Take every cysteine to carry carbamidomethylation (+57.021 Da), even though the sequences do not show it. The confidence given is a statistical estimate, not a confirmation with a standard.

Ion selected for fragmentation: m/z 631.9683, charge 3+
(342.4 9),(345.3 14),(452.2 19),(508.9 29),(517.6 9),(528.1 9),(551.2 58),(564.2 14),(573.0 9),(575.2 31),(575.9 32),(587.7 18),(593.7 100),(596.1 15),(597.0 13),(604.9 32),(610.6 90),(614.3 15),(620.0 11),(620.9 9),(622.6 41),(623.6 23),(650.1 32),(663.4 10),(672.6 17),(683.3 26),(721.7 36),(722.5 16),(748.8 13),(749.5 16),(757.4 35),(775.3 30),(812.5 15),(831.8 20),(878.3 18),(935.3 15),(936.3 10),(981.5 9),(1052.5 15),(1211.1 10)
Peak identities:
- 342.4: y7^2
- 345.3: y3
- 452.2: b5
- 508.9: y10^2
- 551.2: b6
- 564.2: y11-H2O^2
- 573.0: y11^2
- 593.7: y18^3
- 596.1: y6
- 622.6: y12^2
- 650.1: b13^2 or b7
- 663.4: y13-H2O^2
- 672.6: y13^2
- 683.3: y7
- 721.7: y14^2
- 749.5: b8
- 757.4: y15^2
- 775.3: b16^2
- 812.5: y8
- 831.8: b17^2
- 878.3: b9
- 935.3: b10
- 936.3: b10+i
Rank 1: DGAHAVVVEGM(ox)ESGGHIGR
Probability correct: 99%
PTMs: oxidation on M11; Elemental formula: C77H124N26O28S; Theoretical neutral mass: 1892.8799 Da; Mass error: +1.7 ppm; Share of listed intensity explained: 62%; Bonds covered: 13 of 18; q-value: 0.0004; Protein match: Probable nitronate monooxygenase (C8U37_10977, A0A2T5IKH5); Location: 129-147; Species: Trichococcus patagoniensis

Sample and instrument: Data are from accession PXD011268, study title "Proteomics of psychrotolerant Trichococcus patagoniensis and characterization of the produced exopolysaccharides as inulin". Sample species: Trichococcus patagoniensis. The sample: strain: DSM 18806T; material: cells; treatment: growth at 30 °C; extract: French press lysate, in-gel tryptic digest; fraction: gel slice c. Proteins were subjected to digestion with trypsin. Acquired on LTQ Orbitrap with CID. Fragment masses are of low resolution, good to about 0.5 m/z.